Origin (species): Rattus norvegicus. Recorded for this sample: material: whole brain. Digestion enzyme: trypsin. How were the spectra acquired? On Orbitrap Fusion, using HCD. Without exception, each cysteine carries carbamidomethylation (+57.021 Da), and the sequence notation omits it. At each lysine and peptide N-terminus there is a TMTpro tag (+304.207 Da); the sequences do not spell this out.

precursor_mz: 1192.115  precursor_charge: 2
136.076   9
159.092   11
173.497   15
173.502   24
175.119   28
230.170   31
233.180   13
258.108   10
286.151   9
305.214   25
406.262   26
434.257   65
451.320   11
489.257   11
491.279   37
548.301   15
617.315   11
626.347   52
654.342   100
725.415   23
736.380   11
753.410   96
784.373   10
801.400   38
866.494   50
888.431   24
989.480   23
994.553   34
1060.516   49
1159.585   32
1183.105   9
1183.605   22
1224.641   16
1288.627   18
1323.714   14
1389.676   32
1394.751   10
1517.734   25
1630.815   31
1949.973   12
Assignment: EGYVLQTEVATSPSGAWQR (confidence 0.99)
Explained intensity: 88% | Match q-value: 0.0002 | Source protein: Myosin phosphatase Rho interacting protein (Mprip, A0A0G2JUR5) | Measured neutral mass: 2382.215 Da
Peak labels: immonium Y = 136.076, immonium W = 159.092, y1 = 175.119, y2-NH3 = 286.151, intact tag = 305.214, a1 = 406.262, b1 = 434.257, y3 = 489.257, b2 = 491.279, y5 = 617.315, a3 = 626.347, b3 = 654.342, a4 = 725.415, b4 = 753.410, y7-NH3 = 784.373, y7 = 801.400, b5 = 866.494, y8 = 888.431, y9 = 989.480, b6 = 994.553, y10 = 1060.516, y11 = 1159.585, precursor-H2O²⁺ = 1183.105, precursor-NH3²⁺ = 1183.605, b8 = 1224.641, y12 = 1288.627, b9 = 1323.714, y13 = 1389.676, b10 = 1394.751, y14 = 1517.734, y15 = 1630.815, y18 = 1949.973